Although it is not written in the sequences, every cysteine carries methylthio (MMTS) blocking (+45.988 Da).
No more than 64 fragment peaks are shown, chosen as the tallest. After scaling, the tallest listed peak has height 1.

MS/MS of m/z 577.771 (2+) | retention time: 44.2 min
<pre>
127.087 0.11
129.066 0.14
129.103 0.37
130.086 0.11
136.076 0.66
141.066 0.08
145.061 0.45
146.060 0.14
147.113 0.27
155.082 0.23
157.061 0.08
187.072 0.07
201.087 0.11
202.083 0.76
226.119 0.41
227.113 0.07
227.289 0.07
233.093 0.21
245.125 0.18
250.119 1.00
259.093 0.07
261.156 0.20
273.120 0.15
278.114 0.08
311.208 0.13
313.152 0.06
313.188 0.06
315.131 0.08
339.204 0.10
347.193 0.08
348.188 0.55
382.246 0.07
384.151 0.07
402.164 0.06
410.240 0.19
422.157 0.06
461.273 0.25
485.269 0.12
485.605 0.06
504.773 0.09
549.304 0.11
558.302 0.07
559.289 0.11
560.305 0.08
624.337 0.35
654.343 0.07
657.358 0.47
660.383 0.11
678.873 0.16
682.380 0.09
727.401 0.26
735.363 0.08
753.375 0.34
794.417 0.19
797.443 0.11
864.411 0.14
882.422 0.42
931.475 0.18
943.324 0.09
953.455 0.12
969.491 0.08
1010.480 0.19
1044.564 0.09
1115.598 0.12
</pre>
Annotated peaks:
y1: 147.11
y2: 261.16
y3: 348.19
y4: 461.27
y5: 624.34
y6: 753.38
y7: 882.42
y8: 953.46
y9: 1010.48
b2: 145.06
b3: 202.08
b4: 273.12
b5: 402.16
y1-H2O: 129.10
y1-NH3: 130.09
y6-H2O: 735.36
y7-H2O: 864.41
b5-H2O: 384.15
a4: 245.13
GA internal: 129.07
AE internal: 201.09
EE internal: 259.09
GGAE internal: 315.13
EEY internal: 422.16
immonium Y: 136.08
Possible sequences:
- SGGAEEYLSNK [0.99]
Modified residues: none; Molecular formula: C48H75N13O20; Theoretical neutral mass: 1153.5251 Da; Share of listed intensity explained: 51%; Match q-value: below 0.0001

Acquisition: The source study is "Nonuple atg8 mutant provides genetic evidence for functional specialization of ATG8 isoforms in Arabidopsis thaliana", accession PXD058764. Source species: Arabidopsis thaliana. Recorded for this sample: strain: Col-0; material: seedlings, 7-day-old; extract: streptavidin pull-down of biotinylated proteins, on-bead trypsin digest. Protease used: trypsin. Instrument = Orbitrap Exploris 480; fragmentation = HCD.